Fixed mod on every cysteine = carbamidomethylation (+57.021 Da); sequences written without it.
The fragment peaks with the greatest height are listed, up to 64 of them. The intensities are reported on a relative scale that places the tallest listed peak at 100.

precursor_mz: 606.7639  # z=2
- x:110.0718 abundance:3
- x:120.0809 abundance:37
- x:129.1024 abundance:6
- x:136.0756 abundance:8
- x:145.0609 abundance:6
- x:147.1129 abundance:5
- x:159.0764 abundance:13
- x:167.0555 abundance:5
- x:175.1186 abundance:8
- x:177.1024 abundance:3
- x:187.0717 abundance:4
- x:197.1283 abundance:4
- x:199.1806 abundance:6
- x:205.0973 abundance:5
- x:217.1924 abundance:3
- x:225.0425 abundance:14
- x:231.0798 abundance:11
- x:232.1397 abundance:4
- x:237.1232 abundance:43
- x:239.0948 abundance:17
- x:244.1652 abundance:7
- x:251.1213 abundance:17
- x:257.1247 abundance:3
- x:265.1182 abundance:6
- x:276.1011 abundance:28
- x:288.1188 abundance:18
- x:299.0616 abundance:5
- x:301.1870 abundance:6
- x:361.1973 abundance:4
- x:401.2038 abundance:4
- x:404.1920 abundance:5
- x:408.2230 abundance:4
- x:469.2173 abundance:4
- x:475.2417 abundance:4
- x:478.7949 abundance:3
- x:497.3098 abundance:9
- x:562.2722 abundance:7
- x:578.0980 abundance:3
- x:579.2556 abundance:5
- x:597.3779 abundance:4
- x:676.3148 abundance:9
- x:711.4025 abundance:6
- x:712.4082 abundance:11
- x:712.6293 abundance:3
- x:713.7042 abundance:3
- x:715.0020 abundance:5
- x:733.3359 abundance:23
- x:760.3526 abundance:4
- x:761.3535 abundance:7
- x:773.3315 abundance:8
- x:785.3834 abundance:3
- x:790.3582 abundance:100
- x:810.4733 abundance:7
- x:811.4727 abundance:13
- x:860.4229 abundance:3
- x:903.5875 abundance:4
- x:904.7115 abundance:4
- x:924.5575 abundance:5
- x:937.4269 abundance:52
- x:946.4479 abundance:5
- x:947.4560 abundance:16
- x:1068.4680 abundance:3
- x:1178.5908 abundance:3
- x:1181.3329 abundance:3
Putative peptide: SGMFGGNSNWR
Probability: 99%
Chemical formula: C51H73N17O16S | Calculated monoisotopic mass: 1211.5142 Da | Share of listed intensity explained: 46% | Cleavages seen: 9 of 10 | Observed mass: 1211.513 Da
Assignments:
790.36  y7
937.43  y8
120.08  immonium F
276.10  b3
733.34  y6
676.31  y5
773.33  y7-NH3
175.12  y1
562.27  y4
145.06  b2
205.10  internal FG
361.20  y2
469.22  y8++
475.24  y3
177.10  internal FG-CO
1068.47  y9
Probable co-eluting peptide: TGEIVDVPVGPK, charge 2, m/z 605.84; its peaks: y1 147.11, b2 159.08, y2 244.17, b3 288.12, y3 301.19, b4 401.20, y5 497.31, y7 711.40, y8 810.47

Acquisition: Sample: Phaffia rhodozyma. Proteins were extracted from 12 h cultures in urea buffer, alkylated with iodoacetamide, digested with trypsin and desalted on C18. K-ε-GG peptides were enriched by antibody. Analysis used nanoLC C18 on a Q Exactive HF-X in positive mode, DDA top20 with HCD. Sample details: strain: CBS 6938; genotype: wild type; material: cells; time: 12 h culture; extract: K-ε-GG ubiquitin remnant peptide enrichment. enzyme=trypsin. MS2 spectra: HCD, acquired on Q Exactive HF-X.